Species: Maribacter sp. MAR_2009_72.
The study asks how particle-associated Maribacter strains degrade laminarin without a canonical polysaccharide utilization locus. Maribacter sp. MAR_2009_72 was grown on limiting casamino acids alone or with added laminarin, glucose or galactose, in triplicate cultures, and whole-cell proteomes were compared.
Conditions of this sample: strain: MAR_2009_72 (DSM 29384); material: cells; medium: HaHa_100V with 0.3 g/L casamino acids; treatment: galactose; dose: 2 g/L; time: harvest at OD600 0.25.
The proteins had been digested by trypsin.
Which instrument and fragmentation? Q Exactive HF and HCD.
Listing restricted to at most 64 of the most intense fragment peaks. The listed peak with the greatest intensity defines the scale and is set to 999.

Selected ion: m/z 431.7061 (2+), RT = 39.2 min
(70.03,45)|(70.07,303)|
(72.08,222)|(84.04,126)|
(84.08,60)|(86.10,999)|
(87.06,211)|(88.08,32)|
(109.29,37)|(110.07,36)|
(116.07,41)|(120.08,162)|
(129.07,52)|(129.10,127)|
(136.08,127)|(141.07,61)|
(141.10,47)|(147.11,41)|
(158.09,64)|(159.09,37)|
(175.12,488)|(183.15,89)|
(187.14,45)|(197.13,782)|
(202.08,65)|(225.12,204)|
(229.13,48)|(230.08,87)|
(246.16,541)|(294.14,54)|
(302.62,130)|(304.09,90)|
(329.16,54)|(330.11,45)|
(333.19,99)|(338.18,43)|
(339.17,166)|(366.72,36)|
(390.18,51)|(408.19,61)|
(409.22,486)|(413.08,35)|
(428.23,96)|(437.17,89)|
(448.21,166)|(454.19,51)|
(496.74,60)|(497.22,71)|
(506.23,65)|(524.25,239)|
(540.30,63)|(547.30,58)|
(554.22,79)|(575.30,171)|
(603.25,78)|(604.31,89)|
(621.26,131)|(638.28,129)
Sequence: (-17.03)-QLNDYAR
ID confidence: 0.99
Modified residues: cyclisation to pyroglutamate on the N-terminus
Formula: C37H55N11O13
Theoretical neutral mass: 861.3981 Da
Intensity explained: 62%
Backbone bonds with an ion: 5 of 6
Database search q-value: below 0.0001
Order not fixed by the main ion series: Q1-L2
Peak annotations: a1 (84.04), Imm-L/I (86.10), Imm-N (87.06), Imm-Y (136.08), y1-NH3 (158.09), y1 (175.12), a2 (197.13), int. ND-CO (202.08), b2 (225.12), y2-NH3 (229.13), int. ND (230.08), y2 (246.16), b3 (339.17), y3 (409.22), b4-NH3 (437.17), b4 (454.19), y4-H2O (506.23), y4 (524.25), y5-NH3 (621.26), y5 (638.28)